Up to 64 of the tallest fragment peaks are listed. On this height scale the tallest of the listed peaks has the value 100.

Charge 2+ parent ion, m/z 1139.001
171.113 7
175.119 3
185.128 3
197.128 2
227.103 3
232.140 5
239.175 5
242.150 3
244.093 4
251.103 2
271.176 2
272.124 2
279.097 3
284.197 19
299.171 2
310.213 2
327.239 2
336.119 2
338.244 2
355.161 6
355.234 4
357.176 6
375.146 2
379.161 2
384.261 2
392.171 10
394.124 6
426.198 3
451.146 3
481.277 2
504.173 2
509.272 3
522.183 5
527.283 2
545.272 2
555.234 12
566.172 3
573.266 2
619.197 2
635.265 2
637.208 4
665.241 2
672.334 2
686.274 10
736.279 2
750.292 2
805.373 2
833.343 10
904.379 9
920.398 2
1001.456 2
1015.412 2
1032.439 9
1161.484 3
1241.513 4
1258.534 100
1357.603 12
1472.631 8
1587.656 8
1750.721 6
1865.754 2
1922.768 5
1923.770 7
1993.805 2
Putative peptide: GLLAGDYDDVPEQAFMYC[Carbamidomethyl]GR
Assignment confidence: 0.99
PTMs: carbamidomethylation on C18 | Elemental formula: C99H145N25O33S2 | Theoretical neutral mass: 2275.9878 Da | From protein: ATP synthase subunit beta (atpD, B6EHG4) | Location: 437-456 | Protein's organism: Aliivibrio salmonicida | Neutral mass: 2275.987 Da | Residues whose order the peaks leave open: G1-L2
Assigned peaks:
| m/z | ion |
|---|---|
| 171.113 | b2 |
| 175.119 | y1 |
| 185.128 | internal LA |
| 197.128 | internal VP |
| 227.103 | internal PE |
| 232.140 | y2 |
| 242.150 | internal LAG |
| 244.093 | internal AGD |
| 251.103 | internal DY-CO |
| 279.097 | internal DY |
| 284.197 | b3 |
| 327.239 | a4 |
| 336.119 | internal GDY |
| 355.161 | internal PEQ |
| 355.234 | b4 |
| 357.176 | internal LAGD |
| 375.146 | y3-NH3 |
| 392.171 | y3 |
| 394.124 | internal DYD |
| 426.198 | internal PEQA |
| 451.146 | internal GDYD |
| 509.272 | b6-H2O |
| 527.283 | b6 |
| 555.234 | y4 |
| 573.266 | internal PEQAF |
| 672.334 | b7-H2O |
| 686.274 | y5 |
| 805.373 | b8 |
| 833.343 | y6 |
| 904.379 | y7 |
| 920.398 | b9 |
| 1001.456 | b10-H2O |
| 1015.412 | y8-NH3 |
| 1032.439 | y8 |
| 1161.484 | y9 |
| 1241.513 | y10-NH3 |
| 1258.534 | y10 |
| 1357.603 | y11 |
| 1472.631 | y12 |
| 1587.656 | y13 |
| 1750.721 | y14 |
| 1865.754 | y15 |
| 1922.768 | y16 |
| 1923.770 | y16 13C |
| 1993.805 | y17 |

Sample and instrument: Organism(s): Aliivibrio salmonicida LFI1238. Conditions of this sample: strain: LFI1238; medium: minimal medium with 1% beta-chitin as sole carbon source; time: mid-exponential phase. Cleaved with trypsin. Fragment spectra were generated by HCD and measured on Q Exactive.